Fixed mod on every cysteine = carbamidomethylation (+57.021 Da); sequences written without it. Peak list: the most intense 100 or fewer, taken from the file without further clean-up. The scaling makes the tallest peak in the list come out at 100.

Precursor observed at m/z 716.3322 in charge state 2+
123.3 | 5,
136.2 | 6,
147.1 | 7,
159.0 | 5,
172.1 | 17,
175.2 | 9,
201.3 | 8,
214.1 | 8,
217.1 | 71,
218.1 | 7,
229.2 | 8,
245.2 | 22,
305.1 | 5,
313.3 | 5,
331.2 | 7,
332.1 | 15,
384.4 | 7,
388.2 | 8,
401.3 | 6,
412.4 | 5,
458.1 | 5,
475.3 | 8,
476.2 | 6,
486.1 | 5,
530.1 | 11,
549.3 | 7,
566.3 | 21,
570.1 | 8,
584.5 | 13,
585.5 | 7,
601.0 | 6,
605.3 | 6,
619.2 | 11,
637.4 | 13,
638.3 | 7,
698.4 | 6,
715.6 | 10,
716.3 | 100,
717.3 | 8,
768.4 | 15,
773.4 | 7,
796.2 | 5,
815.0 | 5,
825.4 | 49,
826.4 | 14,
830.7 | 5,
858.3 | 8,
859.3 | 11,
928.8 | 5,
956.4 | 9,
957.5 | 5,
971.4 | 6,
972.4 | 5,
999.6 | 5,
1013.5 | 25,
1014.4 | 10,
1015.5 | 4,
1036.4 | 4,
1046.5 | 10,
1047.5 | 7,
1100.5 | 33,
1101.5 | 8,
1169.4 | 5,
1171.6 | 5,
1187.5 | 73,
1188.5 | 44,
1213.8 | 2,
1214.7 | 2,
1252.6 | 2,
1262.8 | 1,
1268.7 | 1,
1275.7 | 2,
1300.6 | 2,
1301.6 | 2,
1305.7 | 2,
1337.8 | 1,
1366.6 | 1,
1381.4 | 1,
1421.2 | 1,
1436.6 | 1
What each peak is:
175.2  y1
566.3  y4
637.4  y5
768.4  y6
825.4  y7
956.4  y8
1013.5  y9
1100.5  y10
1187.5  y11
1300.6  y12
245.2  b2
332.1  b3
476.2  b5
549.3  y4-NH3
1169.4  y11-H2O
401.3  b4-H2O
458.1  b5-H2O
217.1  a2
638.3  y5 isotope
826.4  y7 isotope
957.5  y8 isotope
1014.4  y9 isotope
1101.5  y10 isotope
1188.5  y11 isotope
1301.6  y12 isotope
Plausible peptides:
1. MISSGMGMAPFFR, probability 0.99
Monoisotopic mass: 1430.6509 Da; Intensity explained: 53%; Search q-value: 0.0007; Measured neutral mass: 1430.650 Da; Order taken from the database: P10-F12

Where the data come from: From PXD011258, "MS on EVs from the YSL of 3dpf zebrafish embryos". organism=Danio rerio. Conditions of this sample: material: extracellular vesicles. Cleaved with trypsin. Mass spectrometer LTQ Orbitrap, fragmentation HCD. Low-resolution MS/MS; allow 0.5 m/z on fragment masses.